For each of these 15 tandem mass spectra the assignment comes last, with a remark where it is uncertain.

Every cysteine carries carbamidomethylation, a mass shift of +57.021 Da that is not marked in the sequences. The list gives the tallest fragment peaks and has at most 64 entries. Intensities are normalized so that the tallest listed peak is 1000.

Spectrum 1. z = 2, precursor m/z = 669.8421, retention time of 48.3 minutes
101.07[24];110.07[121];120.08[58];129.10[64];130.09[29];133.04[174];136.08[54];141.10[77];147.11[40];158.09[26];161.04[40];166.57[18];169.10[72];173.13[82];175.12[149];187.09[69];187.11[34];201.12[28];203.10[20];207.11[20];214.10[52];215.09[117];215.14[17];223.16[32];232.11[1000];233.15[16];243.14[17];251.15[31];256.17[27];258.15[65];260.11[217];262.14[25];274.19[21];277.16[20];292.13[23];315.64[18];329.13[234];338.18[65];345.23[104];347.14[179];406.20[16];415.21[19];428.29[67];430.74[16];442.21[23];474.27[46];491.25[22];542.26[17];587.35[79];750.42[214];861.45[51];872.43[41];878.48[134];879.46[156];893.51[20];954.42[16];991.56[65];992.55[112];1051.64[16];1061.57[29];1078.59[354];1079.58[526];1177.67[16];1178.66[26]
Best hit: CVSIQ[Deamidated]YLEAVR
Confidence in the match: very high
Intensity explained: 67% | Bond coverage: 10 of 10 | Source protein: Aminoacylase-1 (ACY1, Q03154) | Organism: Homo sapiens
What each peak is: a2+ at 232.11; y9+ at 1079.58; b3-H2O+ at 329.13; b2+ at 260.11; y6+ at 750.42; b3+ at 347.14; a1+ at 133.04; y7+ at 879.46; y1+ at 175.12; y8+ at 992.55; y3+ at 345.23; int. SI-CO at 173.13; y5+ at 587.35; int. VS-H2O at 169.10; immonium Y at 136.08; y7-H2O+ at 861.45; y4+ at 474.27; int. VS at 187.11; y9-H2O+ at 1061.57; int. SI at 201.12; y10+ at 1178.66; y1-NH3+ at 158.09; b4-H2O+ at 442.21; y2+ at 274.19; int. YL at 277.16; int. IQ[Deamidated] at 243.14; int. IQ[Deamidated]-CO at 215.14; int. IQ[Deamidated]Y at 406.20

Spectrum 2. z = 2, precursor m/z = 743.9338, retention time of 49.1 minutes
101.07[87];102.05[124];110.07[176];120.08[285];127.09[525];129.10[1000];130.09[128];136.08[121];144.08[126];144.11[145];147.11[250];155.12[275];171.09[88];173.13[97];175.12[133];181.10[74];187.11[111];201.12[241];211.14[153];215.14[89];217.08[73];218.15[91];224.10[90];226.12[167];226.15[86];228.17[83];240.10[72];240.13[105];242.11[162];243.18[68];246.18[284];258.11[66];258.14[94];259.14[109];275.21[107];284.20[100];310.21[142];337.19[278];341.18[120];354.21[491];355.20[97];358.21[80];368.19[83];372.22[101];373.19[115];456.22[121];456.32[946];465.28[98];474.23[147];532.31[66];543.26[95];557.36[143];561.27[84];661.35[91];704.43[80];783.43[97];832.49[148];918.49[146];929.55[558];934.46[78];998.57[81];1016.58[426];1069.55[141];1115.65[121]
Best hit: [Carbamyl]-ISKVSPGAFTPLVK
Confidence in the match: very high
Intensity explained: 59% | Bond coverage: 9 of 13 | Source protein: Decorin (DCN, P07585) | Organism: Homo sapiens
What each peak is: a1+ at 129.10; y4+ at 456.32; y9+ at 929.55; b3-H2O+ at 354.21; y10+ at 1016.58; immonium F at 120.08; y2+ at 246.18; y1+ at 147.11; b2-H2O+ at 226.12; int. SPG at 242.11; int. PL at 211.14; y8+ at 832.49; int. PGAFT at 474.23; y5+ at 557.36; int. PLV at 310.21; y1-NH3+ at 130.09; y11+ at 1115.65; int. VSPG at 341.18; int. PGAF at 373.19; int. VS at 187.11; b3+ at 372.22; y9++ at 465.28; b8+ at 783.43; b3-NH3+ at 355.20; int. SPG-H2O at 224.10; y2-H2O+ at 228.17; y10-H2O+ at 998.57; y6+ at 704.43

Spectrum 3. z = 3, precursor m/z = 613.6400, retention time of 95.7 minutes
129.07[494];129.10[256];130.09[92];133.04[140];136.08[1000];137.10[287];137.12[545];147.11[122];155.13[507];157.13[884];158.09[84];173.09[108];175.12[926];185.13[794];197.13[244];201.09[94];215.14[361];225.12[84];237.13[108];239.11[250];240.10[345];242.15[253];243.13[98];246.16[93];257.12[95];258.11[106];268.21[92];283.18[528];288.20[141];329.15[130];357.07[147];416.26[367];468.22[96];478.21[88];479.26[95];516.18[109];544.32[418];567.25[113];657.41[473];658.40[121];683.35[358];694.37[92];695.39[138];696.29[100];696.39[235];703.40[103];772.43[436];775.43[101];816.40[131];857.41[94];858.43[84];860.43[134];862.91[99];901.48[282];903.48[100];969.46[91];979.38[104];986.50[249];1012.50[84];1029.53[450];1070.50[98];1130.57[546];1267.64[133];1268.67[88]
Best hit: IAEQEHTQEDLQQLR picked at isotope +1
Confidence in the match: high
Intensity explained: 40% | Bond coverage: 12 of 14 | Source protein: Microtubule-actin cross-linking factor 1, isoforms 1/2/3/4/5 (MACF1, Q9UPN3) | Organism: Homo sapiens
What each peak is: y1+ at 175.12; a2+ at 157.13; b2+ at 185.13; y9+ at 1130.57; y5+ at 657.41; y8+ at 1029.53; y6+ at 772.43; y4+ at 544.32; y3+ at 416.26; y7+ at 901.48; y2+ at 288.20; y10+ at 1267.64; int. AEQ at 329.15; y14++ at 862.91; y1-NH3+ at 158.09; y8-NH3+ at 1012.50

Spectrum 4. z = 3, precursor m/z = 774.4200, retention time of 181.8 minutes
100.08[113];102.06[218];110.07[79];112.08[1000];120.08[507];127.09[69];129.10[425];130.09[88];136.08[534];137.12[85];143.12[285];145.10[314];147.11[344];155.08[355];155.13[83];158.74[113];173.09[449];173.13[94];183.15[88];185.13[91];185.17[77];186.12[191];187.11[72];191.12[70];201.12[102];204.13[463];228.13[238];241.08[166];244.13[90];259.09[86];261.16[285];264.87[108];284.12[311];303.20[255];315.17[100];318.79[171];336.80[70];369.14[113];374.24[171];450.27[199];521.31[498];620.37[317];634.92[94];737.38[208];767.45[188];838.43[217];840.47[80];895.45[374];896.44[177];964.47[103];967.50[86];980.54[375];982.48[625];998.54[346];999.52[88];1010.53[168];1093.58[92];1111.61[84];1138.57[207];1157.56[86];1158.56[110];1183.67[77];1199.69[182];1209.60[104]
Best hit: [Carbamyl]-EELVKNLGTIAKSGTSEFLNK
Confidence in the match: moderate
Alternatives: EELVKNLGTIAK[Carbamyl]SGTSEFLNK - very low; EELVK[Carbamyl]NLGTIAKSGTSEFLNK - very low
Source protein: Endoplasmin (HSP90B1, P14625) | Organism: Homo sapiens
What each peak is for the first candidate: y9+ at 982.48; immonium F at 120.08; y4+ at 521.31; y1-H2O+ at 129.10; y8+ at 895.45; y1+ at 147.11; y2+ at 261.16; immonium E at 102.06; y7+ at 838.43; y6+ at 737.38; y3+ at 374.24; b9-NH3+ at 1010.53; y9-H2O+ at 964.47; y2-NH3+ at 244.13; y1-NH3+ at 130.09

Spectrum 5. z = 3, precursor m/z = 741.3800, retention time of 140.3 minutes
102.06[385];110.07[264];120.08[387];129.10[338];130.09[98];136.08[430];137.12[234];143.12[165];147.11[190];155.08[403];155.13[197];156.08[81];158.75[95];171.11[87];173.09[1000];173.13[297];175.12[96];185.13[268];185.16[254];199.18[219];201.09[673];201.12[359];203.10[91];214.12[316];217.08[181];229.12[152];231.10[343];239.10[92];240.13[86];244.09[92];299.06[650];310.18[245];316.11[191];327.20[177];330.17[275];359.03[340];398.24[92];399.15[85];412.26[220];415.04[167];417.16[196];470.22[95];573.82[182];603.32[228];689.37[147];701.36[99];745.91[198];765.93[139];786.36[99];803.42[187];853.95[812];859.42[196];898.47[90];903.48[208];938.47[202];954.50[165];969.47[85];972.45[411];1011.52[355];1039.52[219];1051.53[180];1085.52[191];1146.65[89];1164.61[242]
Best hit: AEDTVTVENVLKQN[Deamidated]ELQYK
Confidence in the match: very low
Alternatives: AEDTVTVENVLKQNELQ[Deamidated]YK - very low; AEDTVTVENVLKQ[Deamidated]NELQYK - very low
Source protein: Carboxypeptidase B (CPB1, P15086) | Organism: Homo sapiens
What each peak is for the first candidate: a2+ at 173.09; y14++ at 853.95; b2+ at 201.09; immonium Y at 136.08; immonium E at 102.06; y17++ at 1011.52; y1-H2O+ at 129.10; int. TVE at 330.17; y2+ at 310.18; y15++ at 903.48; b4+ at 417.16; b3+ at 316.11; y1+ at 147.11; y13++ at 803.42; y8+ at 1051.53; int. NVL at 327.20; y11++ at 689.37; y1-NH3+ at 130.09; b4-H2O+ at 399.15

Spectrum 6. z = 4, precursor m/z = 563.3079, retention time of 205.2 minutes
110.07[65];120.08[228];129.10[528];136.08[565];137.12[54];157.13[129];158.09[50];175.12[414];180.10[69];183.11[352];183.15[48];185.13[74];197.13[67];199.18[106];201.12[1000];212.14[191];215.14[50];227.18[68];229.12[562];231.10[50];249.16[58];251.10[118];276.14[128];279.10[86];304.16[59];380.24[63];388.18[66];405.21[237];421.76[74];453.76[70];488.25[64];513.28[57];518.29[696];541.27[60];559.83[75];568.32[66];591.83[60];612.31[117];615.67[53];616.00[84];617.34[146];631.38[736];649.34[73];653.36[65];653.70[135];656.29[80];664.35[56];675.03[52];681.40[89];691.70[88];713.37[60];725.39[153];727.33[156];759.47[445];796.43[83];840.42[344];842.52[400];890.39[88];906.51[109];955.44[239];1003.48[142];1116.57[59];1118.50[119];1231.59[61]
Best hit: LDLAGRELTDYLMKILTER
Confidence in the match: high
Intensity explained: 52% | Bond coverage: 7 of 18
What each peak is: a2+ at 201.12; y5+ at 631.38; y4+ at 518.29; immonium Y at 136.08; b2+ at 229.12; y6+ at 759.47; y1+ at 175.12; y3+ at 405.21; int. LA-CO at 157.13; int. DY-CO at 251.10; int. IL-CO at 199.18; int. DY at 279.10; int. LA at 185.13; int. IL at 227.18; int. LT-H2O at 197.13; y3-NH3+ at 388.18; y6++ at 380.24; y2+ at 304.16; int. TE at 231.10; y1-NH3+ at 158.09; int. LT at 215.14

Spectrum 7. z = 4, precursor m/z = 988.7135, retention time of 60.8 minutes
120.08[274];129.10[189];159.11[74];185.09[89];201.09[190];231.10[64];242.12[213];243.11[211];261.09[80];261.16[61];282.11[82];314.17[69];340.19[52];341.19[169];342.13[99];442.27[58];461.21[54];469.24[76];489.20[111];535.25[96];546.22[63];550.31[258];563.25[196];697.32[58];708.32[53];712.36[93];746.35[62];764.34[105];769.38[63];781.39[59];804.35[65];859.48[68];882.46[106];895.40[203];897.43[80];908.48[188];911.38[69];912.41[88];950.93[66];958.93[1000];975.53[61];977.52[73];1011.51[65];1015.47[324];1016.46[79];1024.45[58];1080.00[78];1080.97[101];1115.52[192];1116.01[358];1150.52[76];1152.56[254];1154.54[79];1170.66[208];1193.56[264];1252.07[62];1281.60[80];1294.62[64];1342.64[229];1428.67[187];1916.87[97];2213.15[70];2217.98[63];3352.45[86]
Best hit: GYDNLFAMEIDPSLGVAELPDEFFEEDNMLSMGKK
Confidence in the match: high
Intensity explained: 56% | Bond coverage: 13 of 34 | Source protein: ATPase GET3 (GET3, O43681) | Organism: Homo sapiens
What each peak is: y16++ at 958.93; y17++ at 1015.47; immonium F at 120.08; y21++ at 1193.56; y5+ at 550.31; y10+ at 1152.56; b5+ at 563.25; y19++ at 1115.52; int. AE at 201.09; y1-H2O+ at 129.10; y8+ at 908.48; y12+ at 1428.67; int. PDEF at 489.20; b7-NH3+ at 764.34; int. PDE at 342.13; y16+ at 1916.87; a5+ at 535.25; int. PS at 185.09; b8+ at 912.41; y11+ at 1281.60; int. ME at 261.09; b10+ at 1154.54; y18++ at 1080.00; int. AEL at 314.17; b5-NH3+ at 546.22; int. LF at 261.16; int. ELP at 340.19

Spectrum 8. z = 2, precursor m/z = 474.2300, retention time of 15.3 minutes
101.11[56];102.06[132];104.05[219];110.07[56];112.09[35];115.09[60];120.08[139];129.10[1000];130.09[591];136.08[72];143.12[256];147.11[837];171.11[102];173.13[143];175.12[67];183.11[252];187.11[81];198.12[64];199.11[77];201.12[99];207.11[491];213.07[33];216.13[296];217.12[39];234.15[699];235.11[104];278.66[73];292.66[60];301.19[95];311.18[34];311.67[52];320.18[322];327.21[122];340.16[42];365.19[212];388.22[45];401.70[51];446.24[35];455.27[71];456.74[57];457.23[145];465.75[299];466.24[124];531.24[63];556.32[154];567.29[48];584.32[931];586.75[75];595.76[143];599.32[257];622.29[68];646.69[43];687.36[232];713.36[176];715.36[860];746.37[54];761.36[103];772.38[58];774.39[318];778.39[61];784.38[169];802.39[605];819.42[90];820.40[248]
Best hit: KSHTEMSK
Confidence in the match: moderate
Alternatives: SFNPNSPGK - very low
What each peak is for the first candidate: y1-H2O+ at 129.10; y1+ at 147.11; y2+ at 234.15; y1-NH3+ at 130.09; b2+ at 216.13; immonium M at 104.05; y3+ at 365.19; immonium E at 102.06; b2-NH3+ at 199.11; b2-H2O+ at 198.12; immonium H at 110.07; a1+ at 101.11; y2-NH3+ at 217.12

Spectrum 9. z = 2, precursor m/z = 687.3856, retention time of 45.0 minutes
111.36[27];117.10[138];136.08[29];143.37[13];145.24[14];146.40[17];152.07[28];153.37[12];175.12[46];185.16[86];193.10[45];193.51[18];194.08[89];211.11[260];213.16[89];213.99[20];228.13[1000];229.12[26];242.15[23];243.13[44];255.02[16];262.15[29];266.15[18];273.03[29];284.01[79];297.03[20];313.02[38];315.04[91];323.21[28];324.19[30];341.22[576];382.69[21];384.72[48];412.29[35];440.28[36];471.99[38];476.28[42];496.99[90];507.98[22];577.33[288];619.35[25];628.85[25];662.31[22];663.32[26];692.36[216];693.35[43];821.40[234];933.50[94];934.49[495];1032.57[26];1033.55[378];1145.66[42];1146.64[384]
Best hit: VQLVLQ[Deamidated]DTTISR
Confidence in the match: very high
Intensity explained: 77% | Bond coverage: 9 of 11 | Source protein: G-protein coupled receptor 55 (GPR55, Q9Y2T6) | Organism: Homo sapiens
What each peak is: b2+ at 228.13; b3+ at 341.22; y8+ at 934.49; y10+ at 1146.64; y9+ at 1033.55; y5+ at 577.33; b2-NH3+ at 211.11; y7+ at 821.40; y6+ at 692.36; int. LV at 213.16; int. LV-CO at 185.16; y1+ at 175.12; int. LQ[Deamidated] at 243.13; y4+ at 476.28; b4+ at 440.28; a4+ at 412.29; b3-NH3+ at 324.19; y2+ at 262.15; b3-H2O+ at 323.21; y11-H2O++ at 628.85; int. QL at 242.15

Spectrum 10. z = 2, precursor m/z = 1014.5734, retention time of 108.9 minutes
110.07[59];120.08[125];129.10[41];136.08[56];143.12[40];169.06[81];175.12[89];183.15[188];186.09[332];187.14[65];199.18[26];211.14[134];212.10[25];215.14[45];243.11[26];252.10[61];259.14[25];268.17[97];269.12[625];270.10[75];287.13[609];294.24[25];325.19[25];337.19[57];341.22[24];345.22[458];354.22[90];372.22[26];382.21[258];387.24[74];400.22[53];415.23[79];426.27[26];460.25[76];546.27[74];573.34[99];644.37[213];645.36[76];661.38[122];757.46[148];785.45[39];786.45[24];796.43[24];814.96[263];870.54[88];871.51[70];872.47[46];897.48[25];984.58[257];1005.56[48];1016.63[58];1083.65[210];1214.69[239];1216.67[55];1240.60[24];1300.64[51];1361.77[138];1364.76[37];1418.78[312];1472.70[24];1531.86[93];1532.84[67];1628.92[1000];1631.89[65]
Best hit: GQTLPLGFMVNLLALDGLR
Confidence in the match: very high
Intensity explained: 81% | Bond coverage: 16 of 18 | Source protein: SAC3 domain-containing protein 1 (SAC3D1, A6NKF1) | Organism: Homo sapiens
What each peak is: y15+ at 1628.92; b3-H2O+ at 269.12; b3+ at 287.13; y3+ at 345.22; b2+ at 186.09; y13+ at 1418.78; y15++ at 814.96; b4-H2O+ at 382.21; y9+ at 984.58; y11+ at 1214.69; y6+ at 644.37; y10+ at 1083.65; int. LP-CO at 183.15; y7+ at 757.46; y12+ at 1361.77; int. LP at 211.14; immonium F at 120.08; y5+ at 573.34; int. PLG at 268.17; y14+ at 1531.86; y1+ at 175.12; y8+ at 870.54; b2-NH3+ at 169.06; y4+ at 460.25; int. PLGFM at 546.27; y16++ at 871.51; int. TL-CO at 187.14; b4+ at 400.22; prec-H2O++ at 1005.56; int. TL at 215.14; a4+ at 372.22; a3+ at 259.14; int. NLL at 341.22

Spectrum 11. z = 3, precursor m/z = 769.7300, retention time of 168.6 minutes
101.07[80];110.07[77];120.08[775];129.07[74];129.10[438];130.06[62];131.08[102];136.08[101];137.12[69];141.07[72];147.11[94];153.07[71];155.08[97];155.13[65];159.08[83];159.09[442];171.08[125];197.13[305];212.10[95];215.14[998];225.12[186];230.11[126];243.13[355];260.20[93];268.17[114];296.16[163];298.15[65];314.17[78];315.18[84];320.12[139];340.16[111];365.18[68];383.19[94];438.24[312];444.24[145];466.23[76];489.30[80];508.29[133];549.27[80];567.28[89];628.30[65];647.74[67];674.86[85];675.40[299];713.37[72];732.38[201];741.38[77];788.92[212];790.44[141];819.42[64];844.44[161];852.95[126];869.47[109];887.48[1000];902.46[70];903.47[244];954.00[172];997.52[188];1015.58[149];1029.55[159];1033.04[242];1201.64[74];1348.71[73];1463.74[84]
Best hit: ELASTTQIDFWKPDSVTQIK
Confidence in the match: very high
Intensity explained: 76% | Bond coverage: 16 of 19 | Source protein: Carboxypeptidase B (CPB1, P15086) | Organism: Homo sapiens
What each peak is: y8+ at 887.48; a2+ at 215.14; immonium F at 120.08; immonium W at 159.09; y1-H2O+ at 129.10; b2+ at 243.13; y6+ at 675.40; y15++ at 903.47; y18++ at 1033.04; y13++ at 788.92; y12++ at 732.38; y17++ at 997.52; b2-H2O+ at 225.12; y16++ at 954.00; b3-H2O+ at 296.16; b8+ at 844.44; y9+ at 1015.58; y8++ at 444.24; y7+ at 790.44; y9++ at 508.29; y14++ at 852.95; int. TQ at 230.11; y8-H2O+ at 869.47; int. AS-CO at 131.08; int. TQ-H2O at 212.10; y1+ at 147.11; b4-H2O+ at 383.19; y2+ at 260.20; y11++ at 674.86; int. WK at 315.18; y12+ at 1463.74; int. AS at 159.08; immonium Q at 101.07; y4+ at 489.30; b3+ at 314.17; y10+ at 1201.64; y11+ at 1348.71; int. AS-H2O at 141.07

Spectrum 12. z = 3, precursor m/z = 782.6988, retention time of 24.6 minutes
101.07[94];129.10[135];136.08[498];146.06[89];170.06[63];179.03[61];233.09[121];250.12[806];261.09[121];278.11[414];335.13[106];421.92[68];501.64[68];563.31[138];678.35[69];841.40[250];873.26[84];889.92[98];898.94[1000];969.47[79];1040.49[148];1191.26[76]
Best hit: NYGSQPPSSSTSLAQYDSNSKK
Confidence in the match: high
Intensity explained: 84% | Bond coverage: 8 of 21 | Source protein: Cytoplasmic tyrosine-protein kinase BMX (BMX, P51813) | Organism: Homo sapiens
What each peak is: y17++ at 898.94; a2+ at 250.12; immonium Y at 136.08; b2+ at 278.11; y7+ at 841.40; y9+ at 1040.49; y5+ at 563.31; y1-H2O+ at 129.10; b2-NH3+ at 261.09; b3+ at 335.13; immonium Q at 101.07; y8+ at 969.47; y6+ at 678.35

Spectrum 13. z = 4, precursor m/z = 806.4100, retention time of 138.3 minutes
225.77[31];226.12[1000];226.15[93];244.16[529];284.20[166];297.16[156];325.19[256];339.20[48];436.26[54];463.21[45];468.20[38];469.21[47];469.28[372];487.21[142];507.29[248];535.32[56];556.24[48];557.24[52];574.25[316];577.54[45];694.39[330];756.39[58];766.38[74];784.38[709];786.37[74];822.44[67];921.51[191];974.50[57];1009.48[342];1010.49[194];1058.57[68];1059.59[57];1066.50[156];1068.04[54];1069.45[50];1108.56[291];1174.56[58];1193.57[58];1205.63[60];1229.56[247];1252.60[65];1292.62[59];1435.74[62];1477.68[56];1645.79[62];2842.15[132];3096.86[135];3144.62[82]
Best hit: SPSSSQPLPQVPAPAQSQTQ[Deamidated]FHVQPQPQPK
Confidence in the match: low
Alternatives: SPSSSQPLPQVPAPAQSQ[Deamidated]TQFHVQPQPQPK - very low; SPSSSQPLPQVPAPAQ[Deamidated]SQTQFHVQPQPQPK - very low; SPSSSQPLPQVPAPAQSQTQFHVQPQPQPK picked at isotope +1 - very low
Source protein: Zyxin (ZYX, Q15942) | Organism: Homo sapiens
What each peak is for the first candidate: int. QP at 226.12; b8+ at 784.38; y2+ at 244.16; y4+ at 469.28; b10+ at 1009.48; y6+ at 694.39; b6+ at 574.25; b11+ at 1108.56; int. PQV at 325.19; y8+ at 921.51; int. PAQ at 297.16; int. PSSSQ at 487.21; y2-H2O+ at 226.15; b8-H2O+ at 766.38; y9+ at 1058.57; y7+ at 822.44; y12+ at 1435.74; b12+ at 1205.63; a8+ at 756.39; int. PLPQV at 535.32; int. QPLP at 436.26; b6-H2O+ at 556.24; int. QPL at 339.20

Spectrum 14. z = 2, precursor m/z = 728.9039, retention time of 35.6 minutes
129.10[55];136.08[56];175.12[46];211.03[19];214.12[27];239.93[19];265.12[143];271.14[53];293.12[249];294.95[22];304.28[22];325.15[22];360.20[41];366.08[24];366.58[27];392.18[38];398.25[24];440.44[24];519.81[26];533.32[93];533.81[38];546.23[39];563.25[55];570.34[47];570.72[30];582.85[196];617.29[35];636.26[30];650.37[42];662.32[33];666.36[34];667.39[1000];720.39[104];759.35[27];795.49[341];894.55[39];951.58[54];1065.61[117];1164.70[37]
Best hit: YEVNGVKPPIGQR
Confidence in the match: very high
Intensity explained: 86% | Bond coverage: 9 of 12 | Source protein: Bone morphogenetic protein 1 (BMP1, P13497) | Organism: Homo sapiens
What each peak is: y6+ at 667.39; y7+ at 795.49; b2+ at 293.12; y11++ at 582.85; a2+ at 265.12; y10+ at 1065.61; prec-NH3++ at 720.39; y10++ at 533.32; immonium Y at 136.08; b5+ at 563.25; y9+ at 951.58; int. VNG at 271.14; y5+ at 570.34; y1+ at 175.12; y6-NH3+ at 650.37; y3+ at 360.20; y8+ at 894.55; b5-NH3+ at 546.23; b3+ at 392.18; y11+ at 1164.70; b6+ at 662.32; int. VN at 214.12; y7++ at 398.25

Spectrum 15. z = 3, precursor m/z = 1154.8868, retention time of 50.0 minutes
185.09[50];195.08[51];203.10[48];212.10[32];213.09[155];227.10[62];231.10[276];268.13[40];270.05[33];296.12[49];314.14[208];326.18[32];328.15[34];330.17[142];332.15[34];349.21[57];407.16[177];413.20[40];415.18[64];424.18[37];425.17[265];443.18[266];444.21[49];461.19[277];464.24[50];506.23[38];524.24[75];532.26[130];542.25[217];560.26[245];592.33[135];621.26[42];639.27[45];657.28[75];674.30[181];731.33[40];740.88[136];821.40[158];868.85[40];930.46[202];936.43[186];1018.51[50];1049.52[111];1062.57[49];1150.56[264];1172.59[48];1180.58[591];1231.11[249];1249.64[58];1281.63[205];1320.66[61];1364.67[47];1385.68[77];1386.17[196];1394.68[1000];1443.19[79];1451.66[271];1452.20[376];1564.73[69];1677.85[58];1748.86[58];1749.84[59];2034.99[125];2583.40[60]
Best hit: ETTEVNPETTPEVTNAALDEAVTIDNDKDTTK picked at isotope +1
Confidence in the match: moderate
Alternatives: ETTEVN[Deamidated]PETTPEVTNAALDEAVTIDNDKDTTK - very low
Source protein: Protein MGARP (MGARP, Q8TDB4) | Organism: Homo sapiens
What each peak is for the first candidate: y26++ at 1394.68; y22++ at 1180.58; b4+ at 461.19; b2+ at 231.10; b4-H2O+ at 443.18; y10+ at 1150.56; y23++ at 1231.11; b5+ at 560.26; b5-H2O+ at 542.25; b3-H2O+ at 314.14; y24++ at 1281.63; y26-NH3++ at 1386.17; y8+ at 936.43; b6+ at 674.30; y7+ at 821.40; b2-H2O+ at 213.09; int. TEV at 330.17; y5+ at 592.33; a5+ at 532.26; y19+ at 2034.99; y9+ at 1049.52; y27-NH3++ at 1443.19; y26-H2O++ at 1385.68; b6-NH3+ at 657.28; y14+ at 1564.73; int. DEAV at 415.18; int. PE at 227.10; y12+ at 1320.66; y11+ at 1249.64; y15+ at 1677.85; y16+ at 1748.86; y3+ at 349.21; y4+ at 464.24; int. TEVN at 444.21; a2+ at 203.10; b3+ at 332.15; int. PET at 328.15; int. NP at 212.10

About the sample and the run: Material from Homo sapiens was analysed. The protease used was trypsin. Fragmentation = HCD.